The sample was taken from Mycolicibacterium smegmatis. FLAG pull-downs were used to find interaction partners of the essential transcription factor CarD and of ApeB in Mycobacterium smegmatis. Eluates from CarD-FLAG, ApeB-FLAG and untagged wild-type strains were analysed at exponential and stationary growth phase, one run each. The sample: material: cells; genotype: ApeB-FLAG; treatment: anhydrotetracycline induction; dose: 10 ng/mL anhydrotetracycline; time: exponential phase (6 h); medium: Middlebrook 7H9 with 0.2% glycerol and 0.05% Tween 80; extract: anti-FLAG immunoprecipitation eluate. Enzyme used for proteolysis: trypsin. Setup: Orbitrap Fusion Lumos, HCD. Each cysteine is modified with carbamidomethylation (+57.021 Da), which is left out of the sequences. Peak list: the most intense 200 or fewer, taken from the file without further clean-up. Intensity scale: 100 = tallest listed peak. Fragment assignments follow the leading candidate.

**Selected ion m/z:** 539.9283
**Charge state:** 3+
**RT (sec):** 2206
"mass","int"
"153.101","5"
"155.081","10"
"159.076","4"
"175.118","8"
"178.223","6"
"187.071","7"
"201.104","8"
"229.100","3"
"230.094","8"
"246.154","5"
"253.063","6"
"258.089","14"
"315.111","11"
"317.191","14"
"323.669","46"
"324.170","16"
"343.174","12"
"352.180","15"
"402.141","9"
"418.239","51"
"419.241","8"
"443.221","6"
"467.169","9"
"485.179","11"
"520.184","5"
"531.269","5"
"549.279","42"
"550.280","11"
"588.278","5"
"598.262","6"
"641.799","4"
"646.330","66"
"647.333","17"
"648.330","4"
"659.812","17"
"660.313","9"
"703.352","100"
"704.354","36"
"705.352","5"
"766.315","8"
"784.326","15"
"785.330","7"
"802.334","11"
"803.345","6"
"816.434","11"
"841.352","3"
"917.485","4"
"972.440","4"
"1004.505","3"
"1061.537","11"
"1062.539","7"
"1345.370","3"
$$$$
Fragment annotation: 155.081 [int. GP], 159.076 [a2], 175.118 [y1], 187.071 [b2], 201.104 [int. PM-CO], 229.100 [int. PM], 230.094 [int. PC-CO], 246.154 [y2], 258.089 [int. PC], 315.111 [int. PCG], 317.191 [y3], 323.669 [y6²⁺], 324.170 [y6²⁺ iso1], 343.174 [y7-H2O²⁺], 352.180 [y7²⁺], 402.141 [int. PCGS], 418.239 [y4], 419.241 [y4 iso1], 531.269 [y11²⁺], 549.279 [y5], 550.280 [y5 iso1], 646.330 [y6], 647.333 [y6 iso1], 659.812 [y13²⁺], 660.313 [y13²⁺ iso1], 703.352 [y7], 704.354 [y7 iso1], 705.352 [y7 iso2], 784.326 [b8-H2O], 785.330 [b8-H2O iso1], 802.334 [b8], 803.345 [b8 iso1], 816.434 [y8], 917.485 [y9], 972.440 [b10], 1004.505 [y10], 1061.537 [y11], 1062.539 [y11 iso1]
Leading candidate: ADLPCGSTIGPMTAAR (high)
PTMs: only the fixed ones | Calculated mass: 1616.7651 Da | Precursor error: -1.2 ppm | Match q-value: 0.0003 | Protein match: Probable M18 family aminopeptidase 2 (apeB, I7FLC6) | Position in protein: 365-380 | Taxon: Mycolicibacterium smegmatis | Observed mass: 1616.763 Da